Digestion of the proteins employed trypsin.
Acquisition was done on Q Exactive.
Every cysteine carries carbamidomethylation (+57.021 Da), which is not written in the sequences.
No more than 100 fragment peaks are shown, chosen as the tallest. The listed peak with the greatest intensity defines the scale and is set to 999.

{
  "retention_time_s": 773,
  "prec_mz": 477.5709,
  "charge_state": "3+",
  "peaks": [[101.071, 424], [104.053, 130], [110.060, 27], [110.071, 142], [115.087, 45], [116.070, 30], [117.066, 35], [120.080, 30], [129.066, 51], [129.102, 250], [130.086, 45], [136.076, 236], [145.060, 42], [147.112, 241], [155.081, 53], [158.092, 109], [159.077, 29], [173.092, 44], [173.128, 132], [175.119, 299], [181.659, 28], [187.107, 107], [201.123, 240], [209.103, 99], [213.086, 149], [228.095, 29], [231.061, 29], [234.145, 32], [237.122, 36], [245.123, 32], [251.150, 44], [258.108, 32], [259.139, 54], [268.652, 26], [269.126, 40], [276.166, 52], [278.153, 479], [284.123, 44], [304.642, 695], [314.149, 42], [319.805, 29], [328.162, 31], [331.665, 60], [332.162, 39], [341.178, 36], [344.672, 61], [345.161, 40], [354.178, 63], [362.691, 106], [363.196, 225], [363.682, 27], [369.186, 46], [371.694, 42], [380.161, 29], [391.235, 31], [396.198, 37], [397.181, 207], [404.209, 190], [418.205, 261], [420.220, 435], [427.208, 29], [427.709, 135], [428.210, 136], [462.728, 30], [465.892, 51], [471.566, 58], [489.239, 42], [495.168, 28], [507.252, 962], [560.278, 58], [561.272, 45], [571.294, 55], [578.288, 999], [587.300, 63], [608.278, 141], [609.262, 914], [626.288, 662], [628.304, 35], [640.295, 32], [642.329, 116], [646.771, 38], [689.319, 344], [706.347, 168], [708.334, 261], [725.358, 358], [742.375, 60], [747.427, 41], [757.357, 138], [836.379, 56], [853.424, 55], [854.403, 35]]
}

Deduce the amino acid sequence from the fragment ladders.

The precursor ion at m/z 477.5709 carries charge 3+, so its neutral mass is 1429.691 Da.

y ions in order from the C-terminus, measured from water plus a proton (19.018):
y1 175.119: +156.101 = R
y2 276.166: +101.047 = T
y3 363.196: +87.030 = S
y4 420.220: +57.024 = G
y5 507.252: +87.032 = S
y6 578.288: +71.036 = A
y7 706.347: +128.059 = Q
Gap between the last y ion and the whole peptide (MH+): 724.35 = an unresolved gap

b ladder (N-terminus first), start = proton (1.007):
b2 258.108: +257.101 = a gap consistent with A + W, or C(+57.02) + P, or E + Q
b? 626.288: +368.180 = an unresolved gap
b? 725.358: +99.070 = V
b? 853.424: +128.066 = Q

Result: [257.101][368.180]VQASGSTR, incomplete where a mass is shown.

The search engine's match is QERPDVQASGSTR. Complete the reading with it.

The gap of 257.101 is QE, calculated 257.101.
The gap of 368.180 is RPD, calculated 368.181.
Its calculated mass is 1429.691 Da, and the precursor gives 1429.691.

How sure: 0.99
Fragment annotation: a1+ at 101.071 | internal SG-CO at 117.066 | internal SG at 145.060 | y1-NH3+ at 158.092 | internal AS at 159.077 | y1+ at 175.119 | internal PD at 213.086 | y5-H2O++ at 245.123 | b2+ at 258.108 | y2-NH3+ at 259.139 | y2+ at 276.166 | b5-H2O++ at 304.642 | y7-H2O++ at 344.672 | y7-NH3++ at 345.161 | b6-H2O++ at 354.178 | y3+ at 363.196 | internal RPD at 369.186 | b3-H2O+ at 396.198 | b3-NH3+ at 397.181 | b7-H2O++ at 418.205 | y4+ at 420.220 | b7++ at 427.208 | b8++ at 462.728 | precursor-H2O+++ at 471.566 | y5-H2O+ at 489.239 | y5+ at 507.252 | y6-H2O+ at 560.278 | y6+ at 578.288 | y11++ at 587.300 | b5-H2O+ at 608.278 | b5-NH3+ at 609.262 | b5+ at 626.288 | y7-NH3+ at 689.319 | y7+ at 706.347 | b6-NH3+ at 708.334 | b6+ at 725.358 | b7-NH3+ at 836.379 | b7+ at 853.424